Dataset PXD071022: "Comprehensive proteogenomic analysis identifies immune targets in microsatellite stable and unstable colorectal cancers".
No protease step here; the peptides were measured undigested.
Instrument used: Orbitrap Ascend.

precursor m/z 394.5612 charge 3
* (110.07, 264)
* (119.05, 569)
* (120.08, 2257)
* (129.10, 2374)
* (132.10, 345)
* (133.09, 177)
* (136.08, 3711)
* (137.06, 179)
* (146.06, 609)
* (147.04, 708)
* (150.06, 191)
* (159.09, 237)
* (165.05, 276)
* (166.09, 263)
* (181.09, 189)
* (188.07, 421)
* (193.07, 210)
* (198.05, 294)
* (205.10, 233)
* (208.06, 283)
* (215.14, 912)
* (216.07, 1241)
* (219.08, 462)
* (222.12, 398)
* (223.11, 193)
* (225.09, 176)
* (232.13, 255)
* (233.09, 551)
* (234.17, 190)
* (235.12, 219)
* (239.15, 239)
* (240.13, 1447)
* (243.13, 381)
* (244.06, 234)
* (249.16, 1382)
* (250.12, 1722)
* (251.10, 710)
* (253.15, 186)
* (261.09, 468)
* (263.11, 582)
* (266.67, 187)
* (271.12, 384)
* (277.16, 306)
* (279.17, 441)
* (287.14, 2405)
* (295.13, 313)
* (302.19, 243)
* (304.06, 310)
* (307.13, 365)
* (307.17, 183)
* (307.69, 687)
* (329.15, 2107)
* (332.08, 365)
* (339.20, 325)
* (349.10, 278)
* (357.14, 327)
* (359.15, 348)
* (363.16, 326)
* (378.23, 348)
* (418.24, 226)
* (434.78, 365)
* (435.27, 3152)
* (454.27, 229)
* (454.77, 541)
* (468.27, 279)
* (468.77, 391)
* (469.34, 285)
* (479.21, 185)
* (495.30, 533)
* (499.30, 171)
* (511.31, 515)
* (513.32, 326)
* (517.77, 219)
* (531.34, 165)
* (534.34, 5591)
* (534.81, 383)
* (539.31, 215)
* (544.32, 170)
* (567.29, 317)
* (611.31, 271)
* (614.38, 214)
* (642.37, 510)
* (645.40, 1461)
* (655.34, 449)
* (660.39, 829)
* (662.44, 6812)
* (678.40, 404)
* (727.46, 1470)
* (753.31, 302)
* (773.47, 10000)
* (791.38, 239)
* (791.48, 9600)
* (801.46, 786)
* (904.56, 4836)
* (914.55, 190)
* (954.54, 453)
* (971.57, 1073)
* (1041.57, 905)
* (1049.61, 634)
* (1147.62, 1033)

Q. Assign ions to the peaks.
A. y1 at 132.10; y2 at 279.17; y3 at 435.27; y4 at 534.34; y5 at 662.44; y6 at 791.48; y7 at 904.56; y7+++ at 302.19; y3-NH3 at 418.24; y5-NH3 at 645.40; y6-H2O at 773.47; y8-H2O at 1049.61; b2-NH3 at 261.09; a2 at 250.12; internal IE-CO at 215.14; internal IE at 243.13; internal YI-CO at 249.16; internal YI at 277.16; internal EKVR at 513.32; internal KVRF at 531.34; Imm-F at 120.08; Imm-Y at 136.08

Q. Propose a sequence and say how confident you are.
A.
  NYIEKVRFL, confident, 99%